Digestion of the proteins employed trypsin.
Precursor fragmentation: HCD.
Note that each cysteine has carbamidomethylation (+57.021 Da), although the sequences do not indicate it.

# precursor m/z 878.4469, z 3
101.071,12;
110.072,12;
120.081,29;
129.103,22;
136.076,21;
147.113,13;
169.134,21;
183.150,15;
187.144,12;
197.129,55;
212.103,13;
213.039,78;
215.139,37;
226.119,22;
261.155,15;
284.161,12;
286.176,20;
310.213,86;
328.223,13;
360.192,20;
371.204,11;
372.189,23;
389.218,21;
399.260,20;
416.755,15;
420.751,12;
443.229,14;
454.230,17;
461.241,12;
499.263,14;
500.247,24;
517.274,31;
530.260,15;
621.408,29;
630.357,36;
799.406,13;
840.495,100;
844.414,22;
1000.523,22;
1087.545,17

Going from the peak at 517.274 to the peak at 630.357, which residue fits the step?
Here the gap is 113.083, a match for leucine or isoleucine (L/I) with its residue mass of 113.084.

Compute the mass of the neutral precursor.
Subtract 1.00728 from the m/z and multiply the result by 3: 2632.319 Da.

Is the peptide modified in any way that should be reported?
Yes (oxidation on M14).

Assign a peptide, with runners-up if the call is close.
LTLAPVYTSPQLDM(+15.99)SCPLLQQNK (99%)

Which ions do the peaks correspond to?
* 147.113 = y1
* 261.155 = y2
* 389.218 = y3
* 517.274 = y4
* 630.357 = y5
* 840.495 = y7
* 420.751 = y7(2+)
* 1000.523 = y8
* 844.414 = y14(2+)
* 215.139 = b2
* 328.223 = b3
* 399.260 = b4
* 129.103 = y1-H2O
* 371.204 = y3-H2O
* 372.189 = y3-NH3
* 499.263 = y4-H2O
* 500.247 = y4-NH3
* 197.129 = b2-H2O
* 310.213 = b3-H2O
* 187.144 = a2
* 226.119 = internal PQ
* 286.176 = internal TLA
* 360.192 = internal PVY
* 454.230 = internal PQLD
* 461.241 = internal PVYT
* 101.071 = imm Q
* 136.076 = imm Y

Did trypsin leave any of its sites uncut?
No missed sites.

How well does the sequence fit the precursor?
The calculated m/z is 878.4486, so the error is -2.0 ppm.